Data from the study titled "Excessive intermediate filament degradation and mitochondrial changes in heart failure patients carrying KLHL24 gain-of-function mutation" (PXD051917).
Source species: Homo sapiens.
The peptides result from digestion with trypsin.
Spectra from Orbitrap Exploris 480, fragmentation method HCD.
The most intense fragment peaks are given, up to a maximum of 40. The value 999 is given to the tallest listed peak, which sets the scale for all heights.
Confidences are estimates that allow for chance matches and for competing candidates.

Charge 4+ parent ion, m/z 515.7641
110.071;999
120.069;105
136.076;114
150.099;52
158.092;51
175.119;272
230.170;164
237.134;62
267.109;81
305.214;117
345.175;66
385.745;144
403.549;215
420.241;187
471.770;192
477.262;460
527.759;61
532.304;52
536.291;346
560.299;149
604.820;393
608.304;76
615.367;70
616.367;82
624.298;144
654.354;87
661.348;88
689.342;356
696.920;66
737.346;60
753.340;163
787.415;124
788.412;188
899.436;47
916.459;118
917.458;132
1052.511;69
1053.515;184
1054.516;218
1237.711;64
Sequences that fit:
1. [TMTpro]-DGM[Oxidation]EVHEGDK[TMTpro]YR (firm)
Mods: a TMTpro tag on the N-terminus, oxidation on M3 and a TMTpro tag on K10
Formula: C75[13C]14H140N20[15N]4O29S
Calculated monoisotopic mass: 2059.0290 Da
Share of listed intensity explained: 75%
Stretches of unproven order: G8-D9, K10-Y11
Fragment matches:
110.071;999 imm H
120.069;105 n/a
136.076;114 imm Y
150.099;52 n/a
158.092;51 y1-NH3+
175.119;272 y1+
230.170;164 n/a
237.134;62 VH internal
267.109;81 HE internal
305.214;117 cleaved tag
345.175;66 n/a
385.745;144 y3++
403.549;215 y7+++
420.241;187 b1+
471.770;192 y5++
477.262;460 b2+
527.759;61 n/a
532.304;52 n/a
536.291;346 y6++
560.299;149 b3-CH4SO+
604.820;393 y7++
608.304;76 n/a
615.367;70 n/a
616.367;82 n/a
624.298;144 b3+
654.354;87 y8++
661.348;88 n/a
689.342;356 b4-CH4SO+
696.920;66 n/a
737.346;60 n/a
753.340;163 b4+
787.415;124 n/a
788.412;188 b5-CH4SO+
899.436;47 n/a
916.459;118 n/a
917.458;132 n/a
1052.511;69 n/a
1053.515;184 n/a
1054.516;218 b7-CH4SO+
1237.711;64 n/a